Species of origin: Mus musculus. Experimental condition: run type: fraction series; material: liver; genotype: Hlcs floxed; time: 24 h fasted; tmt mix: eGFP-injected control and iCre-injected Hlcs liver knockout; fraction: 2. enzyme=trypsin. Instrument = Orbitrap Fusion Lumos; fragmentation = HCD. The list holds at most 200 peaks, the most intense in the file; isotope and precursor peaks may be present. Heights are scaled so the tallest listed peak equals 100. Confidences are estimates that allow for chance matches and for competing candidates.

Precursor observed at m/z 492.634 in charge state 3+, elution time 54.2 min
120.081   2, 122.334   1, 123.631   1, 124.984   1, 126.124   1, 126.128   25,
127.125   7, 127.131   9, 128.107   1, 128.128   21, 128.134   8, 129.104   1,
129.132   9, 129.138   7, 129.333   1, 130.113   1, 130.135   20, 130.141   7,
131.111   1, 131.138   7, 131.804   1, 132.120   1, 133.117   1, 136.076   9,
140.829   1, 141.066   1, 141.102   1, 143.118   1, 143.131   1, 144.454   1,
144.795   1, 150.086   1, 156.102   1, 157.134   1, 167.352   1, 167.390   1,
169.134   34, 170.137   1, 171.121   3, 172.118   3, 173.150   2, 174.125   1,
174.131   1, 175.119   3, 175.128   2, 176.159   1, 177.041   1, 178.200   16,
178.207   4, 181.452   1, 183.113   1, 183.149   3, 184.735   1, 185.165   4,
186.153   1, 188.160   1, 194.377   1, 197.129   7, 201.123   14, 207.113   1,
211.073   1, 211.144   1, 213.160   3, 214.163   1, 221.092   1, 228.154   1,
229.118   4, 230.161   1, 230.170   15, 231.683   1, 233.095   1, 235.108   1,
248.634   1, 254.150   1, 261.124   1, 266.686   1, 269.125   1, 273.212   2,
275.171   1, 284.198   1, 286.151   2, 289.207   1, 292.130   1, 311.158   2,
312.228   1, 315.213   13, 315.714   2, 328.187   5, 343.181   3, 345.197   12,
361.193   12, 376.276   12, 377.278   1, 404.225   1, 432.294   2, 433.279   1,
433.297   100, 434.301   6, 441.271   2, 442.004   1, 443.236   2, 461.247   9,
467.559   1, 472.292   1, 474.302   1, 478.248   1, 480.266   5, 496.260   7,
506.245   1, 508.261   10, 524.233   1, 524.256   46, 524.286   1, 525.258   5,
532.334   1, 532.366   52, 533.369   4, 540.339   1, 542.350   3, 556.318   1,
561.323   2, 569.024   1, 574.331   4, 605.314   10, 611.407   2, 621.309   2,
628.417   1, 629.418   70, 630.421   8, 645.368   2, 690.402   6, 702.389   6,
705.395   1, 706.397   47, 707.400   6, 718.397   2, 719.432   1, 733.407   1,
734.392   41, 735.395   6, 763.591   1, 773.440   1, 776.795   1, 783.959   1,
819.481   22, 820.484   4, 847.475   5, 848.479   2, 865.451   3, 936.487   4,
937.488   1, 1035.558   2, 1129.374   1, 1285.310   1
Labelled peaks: 126.124 -> reporter; 126.128 -> reporter; 127.125 -> reporter; 127.131 -> reporter; 128.128 -> reporter; 128.134 -> reporter; 129.132 -> reporter; 129.138 -> reporter; 130.135 -> reporter; 130.141 -> reporter; 131.138 -> reporter; 136.076 -> immonium Y; 169.134 -> int(PV-CO); 170.137 -> int(PV-CO) isotope; 183.149 -> int(IP-CO); 197.129 -> int(PV); 211.144 -> int(IP); 230.170 -> cleaved tag; 254.150 -> int(PVG); 266.686 -> y3²⁺; 315.213 -> y4²⁺; 315.714 -> y4²⁺ isotope; 345.197 -> b1; 376.276 -> y1; 377.278 -> y1 isotope; 433.297 -> y2; 434.301 -> y2 isotope; 480.266 -> a2; 508.261 -> b2; 532.366 -> y3; 533.369 -> y3 isotope; 611.407 -> y4-H2O; 621.309 -> b3; 629.418 -> y4; 630.421 -> y4 isotope; 706.397 -> a4; 707.400 -> a4 isotope; 734.392 -> b4; 735.395 -> b4 isotope; 819.481 -> a5; 820.484 -> a5 isotope; 847.475 -> b5; 848.479 -> b5 isotope
Match: (tmt)-DYP(ox)LIPVGK(tmt)
Estimated probability: 0.60
Observed mass: 1474.880 Da